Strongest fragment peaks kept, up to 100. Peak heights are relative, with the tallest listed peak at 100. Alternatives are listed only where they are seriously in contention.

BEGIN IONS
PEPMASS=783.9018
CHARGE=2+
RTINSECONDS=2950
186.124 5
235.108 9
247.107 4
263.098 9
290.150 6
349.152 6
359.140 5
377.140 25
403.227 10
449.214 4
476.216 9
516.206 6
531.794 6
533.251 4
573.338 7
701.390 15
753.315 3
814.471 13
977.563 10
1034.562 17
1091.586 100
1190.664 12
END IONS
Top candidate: DFNVGGYIQAVLDR
Match confidence: firm
Bond coverage: 9 of 13 | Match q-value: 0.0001 | Neutral mass: 1565.789 Da | Stretches of unproven order: D1-F2, G6-Y7, A10-V11, D13-R14
Assigned peaks: a2 235.108 | b2 263.098 | y2 290.150 | a3 349.152 | b3-H2O 359.140 | b3 377.140 | y3 403.227 | b4 476.216 | b5-NH3 516.206 | y5 573.338 | y6 701.390 | b7 753.315 | y7 814.471 | y9 1034.562 | y10 1091.586 | y11 1190.664

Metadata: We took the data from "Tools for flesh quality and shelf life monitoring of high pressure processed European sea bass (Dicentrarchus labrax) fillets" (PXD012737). The specimen is from Dicentrarchus labrax. The study tests how high pressure processing (600 MPa, 25 °C, 5 min) affects the quality and shelf life of European sea bass fillets stored at 2 °C, compared with unprocessed control fillets. Label-free SWATH-MS proteomics was run on pooled myofibrillar and sarcoplasmic protein extracts from control and processed fillets after short-term and long-term storage. Sample details: run type: pooled QC. Cleaved with trypsin. Spectra were acquired on TripleTOF 5600.